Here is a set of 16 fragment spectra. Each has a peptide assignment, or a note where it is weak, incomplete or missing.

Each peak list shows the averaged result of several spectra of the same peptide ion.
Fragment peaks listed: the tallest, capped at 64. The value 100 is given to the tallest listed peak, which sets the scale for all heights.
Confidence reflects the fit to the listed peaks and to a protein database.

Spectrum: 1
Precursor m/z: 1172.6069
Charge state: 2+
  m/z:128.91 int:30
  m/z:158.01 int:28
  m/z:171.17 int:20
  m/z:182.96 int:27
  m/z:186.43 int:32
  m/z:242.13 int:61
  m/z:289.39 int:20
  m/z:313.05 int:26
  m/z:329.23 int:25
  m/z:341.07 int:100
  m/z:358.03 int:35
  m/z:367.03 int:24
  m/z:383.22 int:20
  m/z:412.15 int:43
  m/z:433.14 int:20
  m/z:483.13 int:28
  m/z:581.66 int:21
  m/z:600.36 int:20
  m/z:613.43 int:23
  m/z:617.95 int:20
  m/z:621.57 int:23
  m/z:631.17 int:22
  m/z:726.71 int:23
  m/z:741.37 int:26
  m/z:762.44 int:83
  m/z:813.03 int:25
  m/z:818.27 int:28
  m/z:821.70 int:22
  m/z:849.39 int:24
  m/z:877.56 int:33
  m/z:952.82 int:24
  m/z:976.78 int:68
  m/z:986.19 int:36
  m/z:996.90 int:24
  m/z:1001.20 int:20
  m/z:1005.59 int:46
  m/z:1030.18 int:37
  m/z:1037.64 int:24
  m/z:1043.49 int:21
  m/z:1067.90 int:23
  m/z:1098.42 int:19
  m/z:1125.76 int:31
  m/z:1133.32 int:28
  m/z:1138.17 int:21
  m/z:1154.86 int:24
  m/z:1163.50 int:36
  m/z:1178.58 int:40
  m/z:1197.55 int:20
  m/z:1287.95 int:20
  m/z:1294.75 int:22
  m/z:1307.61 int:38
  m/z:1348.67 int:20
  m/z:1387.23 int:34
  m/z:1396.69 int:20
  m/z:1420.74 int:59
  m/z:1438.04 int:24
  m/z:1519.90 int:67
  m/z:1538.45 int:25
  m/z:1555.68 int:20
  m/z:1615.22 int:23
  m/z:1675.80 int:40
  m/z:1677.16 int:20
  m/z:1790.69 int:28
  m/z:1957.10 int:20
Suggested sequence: VAAVVNN(+0.98)GVVLESDVDGLMQSVK (prob. 95%); alternatively VAAVVN(+0.98)NGVVLESDVDGLMQSVK (prob. 5%)
Localization is not certain.
Calculated mass: 2343.1992 Da
Species: Escherichia coli
Identified fragments under the best match: y7 at 762.44, y8 at 877.56, y9 at 976.78, y11 at 1178.58, y12 at 1307.61, y13 at 1420.74, y14 at 1519.90, y16 at 1675.80, y17 at 1790.69, b2 at 171.17, b3 at 242.13, b4 at 341.07, b11 at 1037.64, a4 at 313.05, parent-H2O(2+) at 1163.50

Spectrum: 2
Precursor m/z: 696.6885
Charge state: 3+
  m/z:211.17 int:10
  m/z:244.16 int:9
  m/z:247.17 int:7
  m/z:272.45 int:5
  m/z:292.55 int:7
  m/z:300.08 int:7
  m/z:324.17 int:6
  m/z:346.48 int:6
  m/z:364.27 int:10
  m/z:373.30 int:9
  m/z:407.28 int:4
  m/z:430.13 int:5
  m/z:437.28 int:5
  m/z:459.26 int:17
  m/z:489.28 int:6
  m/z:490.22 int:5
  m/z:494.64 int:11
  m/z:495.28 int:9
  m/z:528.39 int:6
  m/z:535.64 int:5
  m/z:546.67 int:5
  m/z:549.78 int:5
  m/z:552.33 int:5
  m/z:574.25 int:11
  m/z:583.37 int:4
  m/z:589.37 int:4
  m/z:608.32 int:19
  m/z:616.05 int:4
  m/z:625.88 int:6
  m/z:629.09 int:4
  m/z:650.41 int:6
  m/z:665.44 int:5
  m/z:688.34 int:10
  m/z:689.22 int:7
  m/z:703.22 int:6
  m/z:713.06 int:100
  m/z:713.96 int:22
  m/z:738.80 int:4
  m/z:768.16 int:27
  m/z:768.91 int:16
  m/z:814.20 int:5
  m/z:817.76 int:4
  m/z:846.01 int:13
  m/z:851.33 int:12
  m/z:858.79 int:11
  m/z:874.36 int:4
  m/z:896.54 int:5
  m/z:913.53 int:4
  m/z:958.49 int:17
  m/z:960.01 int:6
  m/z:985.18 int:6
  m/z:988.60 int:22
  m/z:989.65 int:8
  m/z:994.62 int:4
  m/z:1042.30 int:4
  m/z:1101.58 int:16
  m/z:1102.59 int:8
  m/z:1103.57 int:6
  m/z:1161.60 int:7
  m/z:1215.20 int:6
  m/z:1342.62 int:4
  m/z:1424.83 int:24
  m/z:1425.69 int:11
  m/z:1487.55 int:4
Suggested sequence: TAAEYQPLIIHYNN(+0.98)GGAVR (prob. 98%)
Calculated mass: 2087.0436 Da
Species: Escherichia coli
Identified fragments: y5 at 459.26, y6 at 574.25, y7 at 688.34, y8 at 851.33, y9 at 988.60, y10 at 1101.58, y13 at 1424.83, y13(2+) at 713.06, y15(2+) at 858.79, y17(2+) at 958.49, b3 at 244.16, b4 at 373.30, b8 at 874.36, y9(2+) or b9(2+) at 494.64, y9 M+1 at 989.65, y10 M+1 at 1102.59, y13 M+1 at 1425.69

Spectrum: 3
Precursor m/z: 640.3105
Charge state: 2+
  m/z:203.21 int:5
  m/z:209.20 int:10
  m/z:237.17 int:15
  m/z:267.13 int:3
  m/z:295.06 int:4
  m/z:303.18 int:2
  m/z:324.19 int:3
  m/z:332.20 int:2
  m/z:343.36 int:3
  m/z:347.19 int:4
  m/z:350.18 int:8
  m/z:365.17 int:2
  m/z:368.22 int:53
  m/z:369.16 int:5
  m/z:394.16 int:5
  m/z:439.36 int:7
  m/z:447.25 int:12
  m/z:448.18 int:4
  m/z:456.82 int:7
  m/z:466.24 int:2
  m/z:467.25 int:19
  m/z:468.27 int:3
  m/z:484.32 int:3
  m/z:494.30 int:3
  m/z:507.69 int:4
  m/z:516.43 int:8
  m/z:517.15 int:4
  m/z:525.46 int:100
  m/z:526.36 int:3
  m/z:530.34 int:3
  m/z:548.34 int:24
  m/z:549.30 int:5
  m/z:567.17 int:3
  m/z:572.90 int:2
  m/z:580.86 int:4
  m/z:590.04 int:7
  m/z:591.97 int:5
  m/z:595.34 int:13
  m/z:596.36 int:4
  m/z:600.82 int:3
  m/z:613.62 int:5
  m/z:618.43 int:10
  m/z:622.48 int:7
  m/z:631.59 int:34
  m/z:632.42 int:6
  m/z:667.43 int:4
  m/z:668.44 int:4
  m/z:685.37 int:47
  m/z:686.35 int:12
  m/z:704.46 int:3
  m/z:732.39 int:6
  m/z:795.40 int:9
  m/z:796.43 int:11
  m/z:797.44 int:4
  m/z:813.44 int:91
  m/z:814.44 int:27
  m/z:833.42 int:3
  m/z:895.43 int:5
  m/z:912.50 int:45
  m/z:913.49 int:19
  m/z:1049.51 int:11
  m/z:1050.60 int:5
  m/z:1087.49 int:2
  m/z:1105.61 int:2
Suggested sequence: TEHVQHTGSQR (prob. 99%)
Calculated mass: 1278.6065 Da
Species: Escherichia coli
Identified fragments: y2 at 303.18, y4 at 447.25, y5 at 548.34, y6 at 685.37, y7 at 813.44, y8 at 912.50, y8(2+) at 456.82, y9 at 1049.51, y9(2+) at 525.46, b3 at 368.22, b4 at 467.25, b5 at 595.34, b6 at 732.39, b7 at 833.42, b10 at 1105.61, y5-H2O at 530.34, y6-H2O at 667.43, y7-H2O at 795.40, y7-NH3 at 796.43, y8-NH3 at 895.43, y9-H2O(2+) at 516.43, b3-H2O at 350.18, b10-H2O at 1087.49, a2 at 203.21, a4 at 439.36, parent-H2O(2+) at 631.59, b3 M+1 at 369.16, y4 M+1 at 448.18, b4 M+1 at 468.27, y5 M+1 at 549.30, b5 M+1 at 596.36, y6 M+1 at 686.35, y7-NH3 M+1 at 797.44, y7 M+1 at 814.44, y8 M+1 at 913.49, y9 M+1 at 1050.60

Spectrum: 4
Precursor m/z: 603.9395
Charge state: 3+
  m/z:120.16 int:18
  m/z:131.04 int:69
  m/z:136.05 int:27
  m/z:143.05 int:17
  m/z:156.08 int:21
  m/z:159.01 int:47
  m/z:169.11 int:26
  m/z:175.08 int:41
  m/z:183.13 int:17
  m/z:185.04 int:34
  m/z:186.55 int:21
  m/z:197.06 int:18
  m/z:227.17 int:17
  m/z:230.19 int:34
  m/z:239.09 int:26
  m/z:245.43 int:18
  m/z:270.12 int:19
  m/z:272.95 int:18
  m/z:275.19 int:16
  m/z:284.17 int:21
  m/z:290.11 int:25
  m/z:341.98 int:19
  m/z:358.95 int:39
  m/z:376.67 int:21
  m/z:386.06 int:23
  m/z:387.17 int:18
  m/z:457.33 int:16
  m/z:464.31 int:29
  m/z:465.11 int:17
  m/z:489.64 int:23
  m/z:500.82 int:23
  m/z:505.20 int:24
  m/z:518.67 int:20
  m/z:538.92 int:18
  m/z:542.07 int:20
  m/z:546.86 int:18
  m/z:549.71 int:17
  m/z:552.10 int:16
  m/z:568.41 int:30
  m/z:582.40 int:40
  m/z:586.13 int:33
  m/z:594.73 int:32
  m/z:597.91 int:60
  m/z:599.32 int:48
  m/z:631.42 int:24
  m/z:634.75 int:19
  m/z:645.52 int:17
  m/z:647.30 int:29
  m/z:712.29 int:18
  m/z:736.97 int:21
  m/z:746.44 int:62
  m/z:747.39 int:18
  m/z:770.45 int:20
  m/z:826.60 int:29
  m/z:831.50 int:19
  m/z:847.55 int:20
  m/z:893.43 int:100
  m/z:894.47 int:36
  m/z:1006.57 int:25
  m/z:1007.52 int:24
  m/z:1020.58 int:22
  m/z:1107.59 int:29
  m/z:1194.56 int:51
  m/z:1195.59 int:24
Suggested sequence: SANDEVSTLFFGHDDR (prob. 99%)
Calculated mass: 1808.7966 Da
Species: Escherichia coli
Identified fragments: y1 at 175.08, y2 at 290.11, y4 at 542.07, y5 at 599.32, y6 at 746.44, y7 at 893.43, y8 at 1006.57, y9 at 1107.59, y10 at 1194.56, y10(2+) at 597.91, y11(2+) at 647.30, y12(2+) at 712.29, y14(2+) at 826.60, b2 at 159.01, b12(2+) at 634.75, a2 at 131.04, imm F at 120.16, y6 M+1 at 747.39, y7 M+1 at 894.47, y10 M+1 at 1195.59

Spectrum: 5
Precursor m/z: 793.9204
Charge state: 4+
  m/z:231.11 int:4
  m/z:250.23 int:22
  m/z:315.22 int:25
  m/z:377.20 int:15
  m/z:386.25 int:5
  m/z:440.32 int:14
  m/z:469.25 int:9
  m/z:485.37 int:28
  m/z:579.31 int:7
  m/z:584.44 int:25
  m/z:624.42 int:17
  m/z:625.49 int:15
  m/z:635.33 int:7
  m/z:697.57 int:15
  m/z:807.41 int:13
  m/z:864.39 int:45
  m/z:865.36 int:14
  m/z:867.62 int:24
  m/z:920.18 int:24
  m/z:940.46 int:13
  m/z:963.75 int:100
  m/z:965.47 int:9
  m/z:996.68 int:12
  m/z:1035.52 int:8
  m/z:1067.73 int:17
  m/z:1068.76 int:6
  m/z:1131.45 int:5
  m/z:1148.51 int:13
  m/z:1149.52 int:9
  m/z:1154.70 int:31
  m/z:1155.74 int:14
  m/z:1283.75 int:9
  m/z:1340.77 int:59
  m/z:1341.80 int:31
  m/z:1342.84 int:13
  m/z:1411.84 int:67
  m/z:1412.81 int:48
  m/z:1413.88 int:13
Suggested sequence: TQFM(+15.99)GPEGVANVSLSNIAGESAEGL(+6.02)L(+6.02)VTKPK (prob. 90%)
Calculated mass: 3171.6524 Da
Species: Escherichia coli
Identified fragments: y8 at 867.62, y9 at 996.68, y10 at 1067.73, y11 at 1154.70, y12 at 1283.75, y13 at 1340.77, y14 at 1411.84, y18(2+) at 920.18, y19(2+) at 963.75, b3 at 377.20, b7 at 807.41, b8 at 864.39, b11 at 1148.51, b12(2+) at 624.42, b11-NH3 at 1131.45, b8 M+1 at 865.36, y10 M+1 at 1068.76, b11 M+1 at 1149.52, y11 M+1 at 1155.74, y13 M+1 at 1341.80, y14 M+1 at 1412.81

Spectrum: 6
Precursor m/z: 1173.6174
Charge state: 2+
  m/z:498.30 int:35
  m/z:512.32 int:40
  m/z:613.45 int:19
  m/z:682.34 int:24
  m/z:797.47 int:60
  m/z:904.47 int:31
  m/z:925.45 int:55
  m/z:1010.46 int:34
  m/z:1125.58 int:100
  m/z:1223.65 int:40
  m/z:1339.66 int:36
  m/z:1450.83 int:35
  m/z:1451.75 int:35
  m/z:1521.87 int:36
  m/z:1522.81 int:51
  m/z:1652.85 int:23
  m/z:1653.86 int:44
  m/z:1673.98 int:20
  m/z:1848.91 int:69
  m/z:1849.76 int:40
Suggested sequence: VVEGLPVMALNVNNVDVNFFR (prob. 90%)
Calculated mass: 2345.2202 Da
Species: Escherichia coli
Identified fragments: y5 at 682.34, y6 at 797.47, y8 at 1010.46, y10 at 1223.65, y13 at 1521.87, y14 at 1652.85, y16 at 1848.91, y16(2+) at 925.45, b5 at 498.30, y12 or b14 at 1450.83, y16 M+1 at 1849.76

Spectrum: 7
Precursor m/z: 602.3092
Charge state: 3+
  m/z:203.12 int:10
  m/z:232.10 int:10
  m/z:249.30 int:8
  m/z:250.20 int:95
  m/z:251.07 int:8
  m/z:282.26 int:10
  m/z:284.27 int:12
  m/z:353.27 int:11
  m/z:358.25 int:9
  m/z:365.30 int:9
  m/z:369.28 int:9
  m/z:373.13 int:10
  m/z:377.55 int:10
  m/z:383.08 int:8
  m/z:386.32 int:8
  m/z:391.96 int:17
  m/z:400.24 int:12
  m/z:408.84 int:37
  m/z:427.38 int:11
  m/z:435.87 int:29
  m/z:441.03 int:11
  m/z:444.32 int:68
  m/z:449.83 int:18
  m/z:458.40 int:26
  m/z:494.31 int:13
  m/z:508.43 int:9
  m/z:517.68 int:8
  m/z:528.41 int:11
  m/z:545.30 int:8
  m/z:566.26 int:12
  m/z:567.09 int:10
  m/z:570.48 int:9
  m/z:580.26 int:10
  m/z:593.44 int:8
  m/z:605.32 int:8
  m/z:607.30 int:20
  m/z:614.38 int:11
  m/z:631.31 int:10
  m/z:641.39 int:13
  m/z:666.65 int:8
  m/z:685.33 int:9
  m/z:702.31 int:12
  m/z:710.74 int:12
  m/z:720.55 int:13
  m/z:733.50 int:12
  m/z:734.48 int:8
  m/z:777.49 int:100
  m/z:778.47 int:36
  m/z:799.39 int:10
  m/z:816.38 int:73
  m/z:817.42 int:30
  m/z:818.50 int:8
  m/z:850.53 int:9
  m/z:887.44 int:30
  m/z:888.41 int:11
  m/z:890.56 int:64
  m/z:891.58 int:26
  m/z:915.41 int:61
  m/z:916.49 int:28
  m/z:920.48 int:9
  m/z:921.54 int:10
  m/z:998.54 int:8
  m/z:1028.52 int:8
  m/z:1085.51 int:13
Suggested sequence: SDDNRNNVIGLL(+6.02)EDPK (prob. 90%)
Calculated mass: 1803.9058 Da
Species: Escherichia coli
Identified fragments: y5 at 607.30, y6 at 720.55, y7 at 777.49, y8 at 890.56, b2 at 203.12, b6 at 702.31, b7 at 816.38, b7(2+) at 408.84, b8 at 915.41, b8(2+) at 458.40, b9 at 1028.52, b10 at 1085.51, b6-NH3 at 685.33, y7 M+1 at 778.47, b7 M+1 at 817.42, y8 M+1 at 891.58, b8 M+1 at 916.49

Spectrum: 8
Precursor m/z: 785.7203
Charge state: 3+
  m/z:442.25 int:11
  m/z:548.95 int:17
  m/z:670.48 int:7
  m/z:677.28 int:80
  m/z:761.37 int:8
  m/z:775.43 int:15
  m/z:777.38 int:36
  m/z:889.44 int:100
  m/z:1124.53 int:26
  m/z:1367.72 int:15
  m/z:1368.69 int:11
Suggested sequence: VDNLFDKEYVGSVIVNESN(+0.98)GR (prob. 75%); alternatively VDNLFDKEYVGSVIVN(+0.98)ESNGR (prob. 15%)
Localization is not certain.
Species: Escherichia coli
Identified fragments under the best match: y6 at 677.28, y8 at 889.44, b4 at 442.25, b9 at 1124.53, b12 at 1367.72, y18-H2O(3+) at 670.48, b12 M+1 at 1368.69

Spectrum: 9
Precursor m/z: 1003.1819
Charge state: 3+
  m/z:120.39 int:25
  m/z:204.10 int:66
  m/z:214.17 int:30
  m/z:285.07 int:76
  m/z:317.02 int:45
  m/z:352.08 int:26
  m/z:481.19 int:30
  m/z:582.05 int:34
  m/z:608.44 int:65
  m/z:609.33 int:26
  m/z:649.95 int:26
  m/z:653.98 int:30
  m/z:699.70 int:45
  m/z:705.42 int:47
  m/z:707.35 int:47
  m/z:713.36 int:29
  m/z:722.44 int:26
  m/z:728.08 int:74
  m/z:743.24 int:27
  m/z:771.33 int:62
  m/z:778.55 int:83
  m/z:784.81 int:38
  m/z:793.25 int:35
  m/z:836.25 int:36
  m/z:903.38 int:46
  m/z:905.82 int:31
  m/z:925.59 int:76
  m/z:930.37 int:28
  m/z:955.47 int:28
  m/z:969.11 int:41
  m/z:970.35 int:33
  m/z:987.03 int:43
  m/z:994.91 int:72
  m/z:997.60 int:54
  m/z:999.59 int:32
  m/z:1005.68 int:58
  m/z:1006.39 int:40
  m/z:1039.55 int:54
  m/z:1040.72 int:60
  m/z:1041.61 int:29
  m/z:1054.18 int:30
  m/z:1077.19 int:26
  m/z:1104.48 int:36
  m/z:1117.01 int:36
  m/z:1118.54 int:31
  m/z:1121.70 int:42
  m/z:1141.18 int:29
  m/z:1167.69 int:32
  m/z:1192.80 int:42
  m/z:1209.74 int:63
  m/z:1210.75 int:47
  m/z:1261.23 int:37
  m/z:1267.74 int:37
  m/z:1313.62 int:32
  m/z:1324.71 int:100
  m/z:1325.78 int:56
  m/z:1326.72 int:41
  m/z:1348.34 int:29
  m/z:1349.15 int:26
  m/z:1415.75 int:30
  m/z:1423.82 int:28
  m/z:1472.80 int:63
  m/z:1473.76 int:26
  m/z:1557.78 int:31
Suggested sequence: VGGVATYRN(+0.98)SNFFGLVDGLNFAVQYLGK (prob. 65%); alternatively VGGVATYRNSN(+0.98)FFGLVDGLNFAVQYLGK (prob. 35%)
Localization is not certain.
Species: Escherichia coli
Identified fragments under the best match: y2 at 204.10, y3 at 317.02, y5 at 608.44, y6 at 707.35, y7 at 778.55, y8 at 925.59, y9 at 1039.55, y11 at 1209.74, y12 at 1324.71, y13 at 1423.82, y24(2+) at 1348.34, b3 at 214.17, b10 at 1006.39, b12 at 1267.74, b15(2+) at 793.25, imm F at 120.39, y5 M+1 at 609.33, y11 M+1 at 1210.75, y12 M+1 at 1325.78

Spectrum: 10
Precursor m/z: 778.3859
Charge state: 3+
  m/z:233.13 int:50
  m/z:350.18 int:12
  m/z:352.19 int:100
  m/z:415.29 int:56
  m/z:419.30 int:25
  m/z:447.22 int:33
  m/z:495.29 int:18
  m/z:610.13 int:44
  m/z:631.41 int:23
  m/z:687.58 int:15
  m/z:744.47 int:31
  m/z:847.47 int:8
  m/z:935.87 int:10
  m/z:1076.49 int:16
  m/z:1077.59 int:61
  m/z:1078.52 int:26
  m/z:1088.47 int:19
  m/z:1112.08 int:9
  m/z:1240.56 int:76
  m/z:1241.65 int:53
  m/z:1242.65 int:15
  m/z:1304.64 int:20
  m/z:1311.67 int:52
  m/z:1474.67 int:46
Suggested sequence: SYTLPSLPYAYDAL(+6.02)EPHFDK (prob. 90%)
Calculated mass: 2332.1359 Da
Species: Escherichia coli
Identified fragments: y9 at 1077.59, y10 at 1240.56, y11 at 1311.67, y12 at 1474.67, b3 at 352.19, b4-H2O at 447.22, b6-H2O at 631.41, b7-H2O at 744.47, b2-H2O or b4(2+) at 233.13, y9 M+1 at 1078.52, y10 M+1 at 1241.65

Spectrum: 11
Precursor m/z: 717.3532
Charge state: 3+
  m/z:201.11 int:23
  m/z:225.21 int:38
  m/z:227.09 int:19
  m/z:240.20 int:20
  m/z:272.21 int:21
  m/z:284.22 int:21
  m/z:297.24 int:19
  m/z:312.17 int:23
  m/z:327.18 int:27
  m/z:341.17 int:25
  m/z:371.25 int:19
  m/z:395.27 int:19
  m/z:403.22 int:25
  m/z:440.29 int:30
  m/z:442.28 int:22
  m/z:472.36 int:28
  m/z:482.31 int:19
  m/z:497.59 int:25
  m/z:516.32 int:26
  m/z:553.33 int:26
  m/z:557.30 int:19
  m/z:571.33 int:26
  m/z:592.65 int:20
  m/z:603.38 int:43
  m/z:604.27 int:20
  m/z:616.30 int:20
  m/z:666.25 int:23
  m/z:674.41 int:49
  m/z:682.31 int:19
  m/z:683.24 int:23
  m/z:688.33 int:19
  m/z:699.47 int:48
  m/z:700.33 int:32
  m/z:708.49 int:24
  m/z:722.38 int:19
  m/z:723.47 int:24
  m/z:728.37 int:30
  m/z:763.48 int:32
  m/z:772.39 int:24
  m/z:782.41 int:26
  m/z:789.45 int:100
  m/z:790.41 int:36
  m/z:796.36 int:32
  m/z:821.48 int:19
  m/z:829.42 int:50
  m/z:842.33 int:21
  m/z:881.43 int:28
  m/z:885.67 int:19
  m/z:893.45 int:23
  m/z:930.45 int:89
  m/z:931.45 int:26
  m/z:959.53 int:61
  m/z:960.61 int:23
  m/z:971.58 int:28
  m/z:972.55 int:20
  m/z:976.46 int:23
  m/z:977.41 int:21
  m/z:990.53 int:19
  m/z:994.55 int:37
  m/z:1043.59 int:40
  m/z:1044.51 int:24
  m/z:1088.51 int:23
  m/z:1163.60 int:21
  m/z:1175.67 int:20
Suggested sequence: SGC(+57.02)TNYLPTLITTSDEL(+6.02)MK (prob. 90%)
Calculated mass: 2149.0378 Da
Species: Escherichia coli
Identified fragments: y6 at 728.37, y7 at 829.42, y8 at 930.45, y9 at 1043.59, b6 at 683.24, b7 at 796.36, b8 at 893.45, b9 at 994.55, b6-NH3 at 666.25, b9-H2O at 976.46, y8 M+1 at 931.45, y9 M+1 at 1044.51

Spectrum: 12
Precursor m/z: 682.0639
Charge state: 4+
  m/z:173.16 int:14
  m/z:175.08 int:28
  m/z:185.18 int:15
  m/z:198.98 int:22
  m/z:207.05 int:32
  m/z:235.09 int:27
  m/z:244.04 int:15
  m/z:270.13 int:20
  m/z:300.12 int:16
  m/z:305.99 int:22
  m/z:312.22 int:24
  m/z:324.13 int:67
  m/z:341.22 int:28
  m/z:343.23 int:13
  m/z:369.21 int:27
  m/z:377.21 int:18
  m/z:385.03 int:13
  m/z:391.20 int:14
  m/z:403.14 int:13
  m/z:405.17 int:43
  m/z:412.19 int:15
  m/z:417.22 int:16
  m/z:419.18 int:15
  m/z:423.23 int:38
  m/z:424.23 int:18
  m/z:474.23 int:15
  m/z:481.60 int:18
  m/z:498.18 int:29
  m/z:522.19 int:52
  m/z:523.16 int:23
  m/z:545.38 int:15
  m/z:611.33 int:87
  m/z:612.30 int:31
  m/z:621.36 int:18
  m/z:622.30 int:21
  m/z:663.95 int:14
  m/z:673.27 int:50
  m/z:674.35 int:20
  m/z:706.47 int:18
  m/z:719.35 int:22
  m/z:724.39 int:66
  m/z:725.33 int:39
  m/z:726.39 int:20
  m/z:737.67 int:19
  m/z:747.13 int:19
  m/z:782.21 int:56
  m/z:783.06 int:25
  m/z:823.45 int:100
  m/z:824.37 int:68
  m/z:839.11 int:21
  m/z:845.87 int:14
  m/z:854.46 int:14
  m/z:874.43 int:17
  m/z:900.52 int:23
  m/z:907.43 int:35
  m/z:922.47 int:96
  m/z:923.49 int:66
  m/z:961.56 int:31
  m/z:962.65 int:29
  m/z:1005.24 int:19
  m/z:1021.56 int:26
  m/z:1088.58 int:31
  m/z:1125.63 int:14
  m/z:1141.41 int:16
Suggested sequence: SFISVIAGGFGTDGSSTGDDQEVGEHR (prob. 90%)
Calculated mass: 2724.2263 Da
Species: Escherichia coli
Identified fragments: y1 at 175.08, y2 at 312.22, y4 at 498.18, y7 at 854.46, y10 at 1141.41, y14(2+) at 737.67, b2 at 235.09, b4-H2O at 417.22, b10-H2O at 961.56, a2 at 207.05

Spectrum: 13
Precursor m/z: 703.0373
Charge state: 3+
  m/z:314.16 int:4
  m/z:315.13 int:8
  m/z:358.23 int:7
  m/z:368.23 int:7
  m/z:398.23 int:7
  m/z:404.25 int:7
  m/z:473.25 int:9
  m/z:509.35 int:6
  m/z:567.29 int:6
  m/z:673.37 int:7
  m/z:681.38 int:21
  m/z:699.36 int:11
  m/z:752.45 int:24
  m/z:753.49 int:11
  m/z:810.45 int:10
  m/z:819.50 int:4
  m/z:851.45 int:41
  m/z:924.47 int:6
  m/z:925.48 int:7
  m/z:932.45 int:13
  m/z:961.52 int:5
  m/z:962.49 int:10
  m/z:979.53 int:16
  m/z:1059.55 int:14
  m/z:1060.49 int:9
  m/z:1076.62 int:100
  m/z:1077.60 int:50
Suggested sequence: TGLLSSSAASGVPQVENL(+6.02)ENK (prob. 90%)
Calculated mass: 2106.0900 Da
Species: Escherichia coli
Identified fragments: y4 at 509.35, y6 at 752.45, y7 at 851.45, y8 at 979.53, y9 at 1076.62, b11 at 932.45, b19(2+) at 924.47, y8-H2O at 961.52, y8-NH3 at 962.49, y9-NH3 at 1059.55, b8-H2O at 699.36, y6 M+1 at 753.49, y9-NH3 M+1 at 1060.49, y9 M+1 at 1077.60

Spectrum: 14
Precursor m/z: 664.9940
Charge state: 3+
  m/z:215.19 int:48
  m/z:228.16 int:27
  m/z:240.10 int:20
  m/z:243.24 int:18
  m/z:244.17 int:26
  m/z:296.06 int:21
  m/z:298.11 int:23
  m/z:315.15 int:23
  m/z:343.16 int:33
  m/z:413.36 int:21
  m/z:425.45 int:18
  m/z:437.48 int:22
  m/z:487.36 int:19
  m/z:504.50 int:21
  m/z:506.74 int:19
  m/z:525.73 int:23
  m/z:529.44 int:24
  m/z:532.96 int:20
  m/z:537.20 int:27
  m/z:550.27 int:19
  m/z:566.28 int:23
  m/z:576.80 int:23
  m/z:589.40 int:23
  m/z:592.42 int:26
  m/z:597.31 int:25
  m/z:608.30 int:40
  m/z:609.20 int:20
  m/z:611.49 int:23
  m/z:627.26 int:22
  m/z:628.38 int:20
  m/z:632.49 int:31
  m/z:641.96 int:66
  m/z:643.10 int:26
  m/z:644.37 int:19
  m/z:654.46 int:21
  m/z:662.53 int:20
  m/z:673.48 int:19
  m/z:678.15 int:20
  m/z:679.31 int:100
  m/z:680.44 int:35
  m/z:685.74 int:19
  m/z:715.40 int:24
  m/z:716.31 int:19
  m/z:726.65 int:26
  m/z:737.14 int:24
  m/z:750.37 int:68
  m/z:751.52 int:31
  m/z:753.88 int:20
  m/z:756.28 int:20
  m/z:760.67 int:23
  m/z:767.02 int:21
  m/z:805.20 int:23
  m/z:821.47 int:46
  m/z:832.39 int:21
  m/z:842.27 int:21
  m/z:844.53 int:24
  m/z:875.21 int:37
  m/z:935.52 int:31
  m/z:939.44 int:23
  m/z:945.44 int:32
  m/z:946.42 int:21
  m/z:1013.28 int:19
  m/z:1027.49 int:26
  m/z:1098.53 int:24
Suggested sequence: WGVWSGSANLNAAAATFNR (prob. 99%)
Calculated mass: 1991.9602 Da
Species: Escherichia coli
Identified fragments: y4 at 537.20, y5 at 608.30, y6 at 679.31, y7 at 750.37, y8 at 821.47, y9 at 935.52, y17(2+) at 875.21, b2 at 244.17, b3 at 343.16, b9 at 945.44, a3 at 315.15, y5 M+1 at 609.20, y6 M+1 at 680.44, y7 M+1 at 751.52, b9 M+1 at 946.42

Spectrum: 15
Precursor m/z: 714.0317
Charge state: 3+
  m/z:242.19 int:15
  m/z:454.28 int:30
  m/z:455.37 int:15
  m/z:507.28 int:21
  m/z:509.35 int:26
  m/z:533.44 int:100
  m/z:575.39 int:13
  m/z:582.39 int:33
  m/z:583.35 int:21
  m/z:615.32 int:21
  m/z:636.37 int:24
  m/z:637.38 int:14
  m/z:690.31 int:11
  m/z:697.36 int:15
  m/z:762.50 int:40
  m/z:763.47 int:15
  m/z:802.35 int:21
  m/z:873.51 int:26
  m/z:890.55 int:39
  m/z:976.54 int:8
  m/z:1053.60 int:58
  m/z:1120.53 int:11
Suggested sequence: YQPGDALGVWYQNDPAL(+6.02)VK (prob. 90%)
Calculated mass: 2139.0732 Da
Species: Escherichia coli
Identified fragments: y5 at 533.44, y7 at 762.50, y8 at 890.55, y9 at 1053.60, b8 at 802.35, y8-NH3 at 873.51, b6-NH3 at 615.32, y7 M+1 at 763.47

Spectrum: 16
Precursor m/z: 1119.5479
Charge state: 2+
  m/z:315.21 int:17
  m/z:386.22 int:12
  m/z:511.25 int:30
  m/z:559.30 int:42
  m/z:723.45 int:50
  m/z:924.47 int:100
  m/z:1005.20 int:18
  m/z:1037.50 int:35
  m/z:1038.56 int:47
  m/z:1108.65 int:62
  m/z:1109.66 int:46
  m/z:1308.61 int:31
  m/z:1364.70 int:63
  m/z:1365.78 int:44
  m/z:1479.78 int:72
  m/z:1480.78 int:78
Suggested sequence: VIGTATSEN(+0.98)GAQAISDYLGANGK (prob. 80%); alternatively VIGTATSENGAQAISDYLGAN(+0.98)GK (prob. 10%)
Localization is not certain.
Species: Escherichia coli
Identified fragments under the best match: y6 at 559.30, y9 at 924.47, y10 at 1037.50, y11 at 1108.65, y14 at 1364.70, y15 at 1479.78, y11 M+1 at 1109.66, y14 M+1 at 1365.78, y15 M+1 at 1480.78

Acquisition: Sampled organism(s): Escherichia coli. The fragmentation method was HCD. Expect fragment mass errors of up to 0.5 m/z.